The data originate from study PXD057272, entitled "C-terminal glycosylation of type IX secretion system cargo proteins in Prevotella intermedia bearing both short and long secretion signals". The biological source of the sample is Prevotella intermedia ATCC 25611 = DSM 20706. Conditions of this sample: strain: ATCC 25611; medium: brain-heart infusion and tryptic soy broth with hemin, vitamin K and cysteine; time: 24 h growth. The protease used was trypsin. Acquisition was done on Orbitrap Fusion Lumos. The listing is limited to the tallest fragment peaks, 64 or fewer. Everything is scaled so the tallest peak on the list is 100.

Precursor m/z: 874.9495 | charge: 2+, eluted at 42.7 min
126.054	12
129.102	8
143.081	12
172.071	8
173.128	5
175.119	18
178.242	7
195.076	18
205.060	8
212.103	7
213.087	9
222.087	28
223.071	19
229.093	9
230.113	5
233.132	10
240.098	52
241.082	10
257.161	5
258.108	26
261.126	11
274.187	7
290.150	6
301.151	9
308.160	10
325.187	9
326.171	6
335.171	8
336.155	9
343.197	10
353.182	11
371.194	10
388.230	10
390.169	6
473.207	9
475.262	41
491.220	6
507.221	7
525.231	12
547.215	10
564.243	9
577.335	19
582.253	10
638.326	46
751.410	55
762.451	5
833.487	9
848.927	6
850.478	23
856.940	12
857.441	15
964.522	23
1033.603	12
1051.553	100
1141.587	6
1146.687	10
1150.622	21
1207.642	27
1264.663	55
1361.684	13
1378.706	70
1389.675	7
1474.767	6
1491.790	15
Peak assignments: 143.081 a1; 172.071 int NG; 175.119 y1; 229.093 int NGG; 230.113 a2; 240.098 b2-H2O; 241.082 b2-NH3; 257.161 y2-NH3; 258.108 b2; 274.187 y2; 301.151 int VSN; 343.197 a3; 353.182 b3-H2O; 371.194 b3; 388.230 y3; 475.262 y4; 525.231 b5-NH3; 582.253 b6-NH3; 638.326 y5; 751.410 y6; 850.478 y7; 964.522 y8; 1051.553 y9; 1150.622 y10; 1207.642 y11; 1264.663 y12; 1378.706 y13; 1474.767 y14-NH3; 1491.790 y14
Candidate sequences:
* (+42.01)-QSINGGVSNVLYSNVR | 85%
PTMs: acetylation on the N-terminus; Calculated mass: 1747.8853 Da; Intensity explained: 67%; Cleavages seen: 14 of 15; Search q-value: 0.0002; Order not shown by the fragments: Q1-S2